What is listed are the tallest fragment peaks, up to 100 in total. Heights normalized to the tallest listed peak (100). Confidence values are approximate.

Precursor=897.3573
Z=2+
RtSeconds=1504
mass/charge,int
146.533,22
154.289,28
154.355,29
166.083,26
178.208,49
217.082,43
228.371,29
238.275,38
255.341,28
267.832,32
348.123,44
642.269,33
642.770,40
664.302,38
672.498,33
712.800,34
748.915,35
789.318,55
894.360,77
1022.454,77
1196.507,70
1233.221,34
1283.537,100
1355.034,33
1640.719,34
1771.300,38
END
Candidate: TDMYSC(pam)KDDESWSR, 0.90
Mods: propionamide on C6
Theoretical neutral mass: 1792.7032 Da
Intensity explained: 53%
Protein's organism: Flavobacterium johnsoniae
Neutral mass: 1792.700 Da
Fragment matches: 1283.537 y(10); 1022.454 y(8); 894.360 y(7); 1196.507 y(9); 789.318 y(12)++; 348.123 b(3); 217.082 b(2); 642.770 y(10)++ iso1; 664.302 y(5); 642.269 y(10)++

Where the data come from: The sample is from Flavobacterium johnsoniae UW101. Digestion enzyme: trypsin. For these measurements the instrument was Orbitrap Fusion Lumos.